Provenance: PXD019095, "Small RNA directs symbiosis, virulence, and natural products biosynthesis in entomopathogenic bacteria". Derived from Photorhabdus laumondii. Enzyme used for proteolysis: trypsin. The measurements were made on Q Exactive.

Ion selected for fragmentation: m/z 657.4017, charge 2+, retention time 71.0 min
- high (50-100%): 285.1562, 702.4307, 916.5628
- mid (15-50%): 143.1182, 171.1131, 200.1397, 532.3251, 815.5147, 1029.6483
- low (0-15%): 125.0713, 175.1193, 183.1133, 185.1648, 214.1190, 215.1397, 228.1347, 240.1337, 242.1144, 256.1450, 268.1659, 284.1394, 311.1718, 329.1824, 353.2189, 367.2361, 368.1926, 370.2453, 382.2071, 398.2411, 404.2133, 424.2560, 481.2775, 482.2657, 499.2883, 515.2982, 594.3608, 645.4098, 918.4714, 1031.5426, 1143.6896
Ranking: {"AVNITLGLPFIR": "99%"}
Chemical formula: C62H104N16O15
Monoisotopic mass: 1312.7867 Da
Error: +1.6 ppm
Intensity explained: 92%
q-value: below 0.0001
From protein: 4-hydroxythreonine-4-phosphate dehydrogenase (pdxA, A0A6L9JJT4)
Location: 290-301
Residues whose order the peaks leave open: A1-V2, P9-I11
Assigned peaks: y1 = 175.1193 | y4 = 532.3251 | y5 = 645.4098 | y6 = 702.4307 | y7 = 815.5147 | y8 = 916.5628 | y9 = 1029.6483 | y10 = 1143.6896 | b2 = 171.1131 | b3 = 285.1562 | b4 = 398.2411 | b5 = 499.2883 | y4-NH3 = 515.2982 | b5-H2O = 481.2775 | b5-NH3 = 482.2657 | b6-H2O = 594.3608 | a2 = 143.1182 | a4 = 370.2453 | int NI-CO = 200.1397 | int VN = 214.1190 | int IT = 215.1397 | int NI = 228.1347 | int GLP = 268.1659 | int NIT-H2O = 311.1718 | int NIT = 329.1824